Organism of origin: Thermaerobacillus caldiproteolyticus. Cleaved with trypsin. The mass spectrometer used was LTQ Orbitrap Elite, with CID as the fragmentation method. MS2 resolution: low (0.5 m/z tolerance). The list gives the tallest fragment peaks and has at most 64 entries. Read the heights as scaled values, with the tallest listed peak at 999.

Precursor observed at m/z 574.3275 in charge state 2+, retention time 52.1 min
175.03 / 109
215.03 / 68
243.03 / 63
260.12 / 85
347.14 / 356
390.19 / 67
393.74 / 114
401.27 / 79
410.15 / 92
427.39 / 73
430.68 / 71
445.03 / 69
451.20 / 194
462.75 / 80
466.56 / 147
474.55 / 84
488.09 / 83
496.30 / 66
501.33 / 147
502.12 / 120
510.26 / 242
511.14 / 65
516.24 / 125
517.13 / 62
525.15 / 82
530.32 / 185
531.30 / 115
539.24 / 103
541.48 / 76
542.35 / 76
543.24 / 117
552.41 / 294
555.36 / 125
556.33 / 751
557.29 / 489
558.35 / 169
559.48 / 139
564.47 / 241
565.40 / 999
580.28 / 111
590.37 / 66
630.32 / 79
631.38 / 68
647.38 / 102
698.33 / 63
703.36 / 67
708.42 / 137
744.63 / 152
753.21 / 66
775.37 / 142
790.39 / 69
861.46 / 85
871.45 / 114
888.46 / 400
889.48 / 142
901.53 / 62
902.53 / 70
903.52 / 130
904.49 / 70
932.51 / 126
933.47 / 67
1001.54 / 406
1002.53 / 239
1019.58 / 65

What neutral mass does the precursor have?
Computed: 1146.640 Da. Method: (m/z − 1.00728) × 2.

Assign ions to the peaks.
260.12 -> y2, 501.33 -> y4, 393.74 -> y6++, 901.53 -> y7, 451.20 -> y7++, 647.38 -> b5, 775.37 -> b6, 888.46 -> b7, 1001.54 -> b8, 871.45 -> b7-NH3, 565.40 -> precursor-H2O++, 889.48 -> b7 iso1, 1002.53 -> b8 iso1

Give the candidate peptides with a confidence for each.
VFDREQLLK, probability 99%

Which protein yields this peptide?
Two-component system response regulator ResD (HNR31_000039, A0A7V9Z3B5), residues 179 to 187.